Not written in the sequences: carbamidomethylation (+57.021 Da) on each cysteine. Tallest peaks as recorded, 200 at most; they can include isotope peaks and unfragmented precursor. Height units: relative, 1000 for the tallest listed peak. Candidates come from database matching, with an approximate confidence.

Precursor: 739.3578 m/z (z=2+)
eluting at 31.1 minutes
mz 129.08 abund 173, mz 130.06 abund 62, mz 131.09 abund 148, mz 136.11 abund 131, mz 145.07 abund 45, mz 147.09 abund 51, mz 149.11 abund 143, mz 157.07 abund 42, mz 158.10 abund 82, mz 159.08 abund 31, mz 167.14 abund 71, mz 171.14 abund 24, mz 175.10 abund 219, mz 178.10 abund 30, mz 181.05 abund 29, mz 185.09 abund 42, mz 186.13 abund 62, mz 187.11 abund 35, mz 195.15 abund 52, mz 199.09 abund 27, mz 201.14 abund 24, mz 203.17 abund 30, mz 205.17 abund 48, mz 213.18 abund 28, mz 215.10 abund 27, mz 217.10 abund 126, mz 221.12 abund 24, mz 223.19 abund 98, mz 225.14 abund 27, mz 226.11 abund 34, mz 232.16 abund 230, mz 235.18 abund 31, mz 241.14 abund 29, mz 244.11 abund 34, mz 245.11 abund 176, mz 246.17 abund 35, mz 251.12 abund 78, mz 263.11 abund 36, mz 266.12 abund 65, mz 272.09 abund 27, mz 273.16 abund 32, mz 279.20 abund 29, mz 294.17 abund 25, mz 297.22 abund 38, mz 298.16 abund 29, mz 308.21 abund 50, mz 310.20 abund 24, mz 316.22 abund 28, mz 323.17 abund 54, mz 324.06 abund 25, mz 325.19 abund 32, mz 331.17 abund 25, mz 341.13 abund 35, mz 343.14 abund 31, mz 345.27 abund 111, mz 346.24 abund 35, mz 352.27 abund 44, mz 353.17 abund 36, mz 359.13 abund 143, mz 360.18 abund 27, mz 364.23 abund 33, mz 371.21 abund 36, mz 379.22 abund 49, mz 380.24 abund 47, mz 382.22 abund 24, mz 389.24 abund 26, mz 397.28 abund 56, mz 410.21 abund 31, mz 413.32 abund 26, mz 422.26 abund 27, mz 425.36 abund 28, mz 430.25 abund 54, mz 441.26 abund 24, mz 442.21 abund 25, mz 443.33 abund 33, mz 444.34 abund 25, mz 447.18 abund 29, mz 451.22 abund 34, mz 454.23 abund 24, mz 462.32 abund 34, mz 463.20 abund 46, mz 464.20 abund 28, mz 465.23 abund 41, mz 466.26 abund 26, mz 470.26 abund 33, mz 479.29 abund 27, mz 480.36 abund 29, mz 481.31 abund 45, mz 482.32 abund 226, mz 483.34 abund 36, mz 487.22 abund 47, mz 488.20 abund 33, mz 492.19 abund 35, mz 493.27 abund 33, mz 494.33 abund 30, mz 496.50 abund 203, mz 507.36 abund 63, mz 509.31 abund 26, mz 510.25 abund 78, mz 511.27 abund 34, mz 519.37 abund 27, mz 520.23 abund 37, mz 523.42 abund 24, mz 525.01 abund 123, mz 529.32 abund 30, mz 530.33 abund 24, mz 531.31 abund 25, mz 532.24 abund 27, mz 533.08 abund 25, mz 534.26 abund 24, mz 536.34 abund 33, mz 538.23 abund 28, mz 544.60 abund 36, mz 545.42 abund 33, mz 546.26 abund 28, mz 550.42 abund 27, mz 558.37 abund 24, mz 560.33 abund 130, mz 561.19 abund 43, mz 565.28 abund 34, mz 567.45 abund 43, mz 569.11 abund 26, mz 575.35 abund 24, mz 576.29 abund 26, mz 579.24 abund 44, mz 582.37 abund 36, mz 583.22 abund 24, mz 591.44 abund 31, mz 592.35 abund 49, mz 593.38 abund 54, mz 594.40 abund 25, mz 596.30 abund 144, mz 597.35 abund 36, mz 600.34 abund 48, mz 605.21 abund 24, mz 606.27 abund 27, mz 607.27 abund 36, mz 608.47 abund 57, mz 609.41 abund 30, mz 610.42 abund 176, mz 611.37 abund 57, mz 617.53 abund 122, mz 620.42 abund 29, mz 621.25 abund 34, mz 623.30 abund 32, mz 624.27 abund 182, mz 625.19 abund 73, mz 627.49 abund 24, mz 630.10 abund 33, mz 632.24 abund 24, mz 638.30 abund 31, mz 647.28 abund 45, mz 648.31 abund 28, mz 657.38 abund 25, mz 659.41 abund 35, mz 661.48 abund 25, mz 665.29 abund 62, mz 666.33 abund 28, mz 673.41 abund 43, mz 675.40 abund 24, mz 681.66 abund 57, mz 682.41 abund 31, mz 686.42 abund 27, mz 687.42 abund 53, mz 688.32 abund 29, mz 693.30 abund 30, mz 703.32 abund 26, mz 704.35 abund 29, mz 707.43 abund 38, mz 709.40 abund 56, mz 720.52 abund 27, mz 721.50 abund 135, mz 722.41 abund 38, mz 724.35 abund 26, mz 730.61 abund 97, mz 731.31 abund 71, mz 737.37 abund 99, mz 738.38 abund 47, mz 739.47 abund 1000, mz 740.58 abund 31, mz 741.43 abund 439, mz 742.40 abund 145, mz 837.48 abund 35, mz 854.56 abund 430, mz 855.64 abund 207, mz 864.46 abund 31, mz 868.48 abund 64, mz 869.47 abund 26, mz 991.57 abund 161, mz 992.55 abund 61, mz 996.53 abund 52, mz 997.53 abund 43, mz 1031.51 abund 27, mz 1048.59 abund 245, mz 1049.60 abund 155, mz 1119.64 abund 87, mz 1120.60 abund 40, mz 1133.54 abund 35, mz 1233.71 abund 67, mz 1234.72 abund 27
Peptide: DENAGHLMQHIGR
Confidence: 99%
Molecular formula: C60H96N22O20S
Monoisotopic mass: 1476.6892 Da
Intensity explained: 43%
Cleavages seen: 11 of 12
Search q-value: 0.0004
Taxon: Trypanosoma brucei
Precursor neutral mass: 1476.701 Da
Assignments:
741.43	y6
854.56	y7
1048.59	y9
232.16	y2
482.32	y4
175.10	y1
855.64	y7 13C
496.50	y8 2+
624.27	b6
610.42	y5
245.11	b2
991.57	y8
1049.60	y9 13C
742.40	y6 13C
359.13	b3
560.33	y10 2+
217.10	a2
525.01	y9 2+
617.53	y11 2+
345.27	y3
730.61	precursor-H2O 2+
1119.64	y10
158.10	y1-NH3
625.19	b6 13C
1233.71	y11
868.48	b8
992.55	y8 13C
611.37	y5 13C
593.38	y5-NH3
430.25	b4
996.53	b9
592.35	y5-H2O
487.22	b5
1120.60	y10 13C
483.34	y4 13C
371.21	y6 2+
607.27	b6-NH3
341.13	b3-H2O
1133.54	b10
837.48	y7-NH3
470.26	b5-NH3
360.18	b3 13C
606.27	b6-H2O
1234.72	y11 13C
1031.51	y9-NH3
724.35	y6-NH3
869.47	b8 13C
331.17	a3
594.40	y5-NH3 13C

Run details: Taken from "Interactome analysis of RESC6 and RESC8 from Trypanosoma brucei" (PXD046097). In terms of species, the sample is from Trypanosoma brucei. Sample details: strain: procyclic form 29-13; material: mitochondrial extract; extract: streptavidin pulldown of biotinylated proteins; genotype: RESC8-TurboID, RESC14 RNAi. For digestion, trypsin was used. The spectra come from Orbitrap Fusion Lumos, and fragmentation was by HCD. Fragments were measured at unit resolution, so match them within 0.5 m/z.